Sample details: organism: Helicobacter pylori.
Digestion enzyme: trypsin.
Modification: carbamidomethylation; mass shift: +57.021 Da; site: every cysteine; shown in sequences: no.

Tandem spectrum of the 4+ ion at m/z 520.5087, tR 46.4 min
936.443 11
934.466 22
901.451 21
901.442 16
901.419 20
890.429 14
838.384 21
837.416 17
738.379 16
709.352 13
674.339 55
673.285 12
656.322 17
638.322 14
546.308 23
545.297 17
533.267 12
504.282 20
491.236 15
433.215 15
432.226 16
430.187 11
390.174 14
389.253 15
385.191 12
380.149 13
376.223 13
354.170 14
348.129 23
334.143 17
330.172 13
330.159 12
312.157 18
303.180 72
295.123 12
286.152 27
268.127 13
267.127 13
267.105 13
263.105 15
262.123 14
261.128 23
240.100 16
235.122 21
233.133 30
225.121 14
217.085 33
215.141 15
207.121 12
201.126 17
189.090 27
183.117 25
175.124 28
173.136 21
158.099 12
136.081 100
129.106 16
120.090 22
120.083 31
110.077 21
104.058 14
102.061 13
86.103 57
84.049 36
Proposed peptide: GSSHPHALNLPMQAFDASAK (confidence 90%)
Modifications: none | Theoretical neutral mass: 2078.0004 Da | Error: +2.6 ppm | Intensity explained: 13% | Backbone bonds with an ion: 7 of 19 | Residues the ladder does not order: G1-N9, P11-M12, A17-K20
Peak annotations:
| m/z | ion |
|---|---|
| 376.223 | y4 |
| 491.236 | y5 |
| 638.322 | y6 |
| 709.352 | y7 |
| 837.416 | y8 |
| 533.267 | y10 2+ |
| 901.419 | b9 |
| 129.106 | y1-H2O |
| 201.126 | y2-NH3 |
| 385.191 | b8-H2O 2+ |
| 120.083 | immonium F |